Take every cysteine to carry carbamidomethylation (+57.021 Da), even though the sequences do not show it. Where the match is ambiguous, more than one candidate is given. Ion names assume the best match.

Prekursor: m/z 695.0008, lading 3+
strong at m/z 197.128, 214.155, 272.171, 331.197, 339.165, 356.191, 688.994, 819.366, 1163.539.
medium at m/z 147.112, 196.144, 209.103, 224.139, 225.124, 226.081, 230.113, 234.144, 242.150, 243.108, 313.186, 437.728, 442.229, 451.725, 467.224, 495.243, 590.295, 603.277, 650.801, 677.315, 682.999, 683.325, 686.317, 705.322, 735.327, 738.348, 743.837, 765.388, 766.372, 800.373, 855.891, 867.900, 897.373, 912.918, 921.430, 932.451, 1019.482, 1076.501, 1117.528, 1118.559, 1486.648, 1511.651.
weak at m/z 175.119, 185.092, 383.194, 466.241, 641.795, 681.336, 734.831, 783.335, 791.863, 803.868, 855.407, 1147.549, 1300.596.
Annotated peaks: none
Best match: no confident match
Neutral mass: 2081.981 Da

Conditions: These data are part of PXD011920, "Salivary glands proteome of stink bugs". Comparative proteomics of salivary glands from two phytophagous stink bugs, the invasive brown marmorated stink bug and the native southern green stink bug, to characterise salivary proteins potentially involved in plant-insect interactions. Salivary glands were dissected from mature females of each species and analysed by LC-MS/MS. Experimental condition: material: salivary glands (mature females); extract: soluble protein, trypsin digest. Digest: trypsin. Tandem mass spectra were obtained on Q Exactive Plus.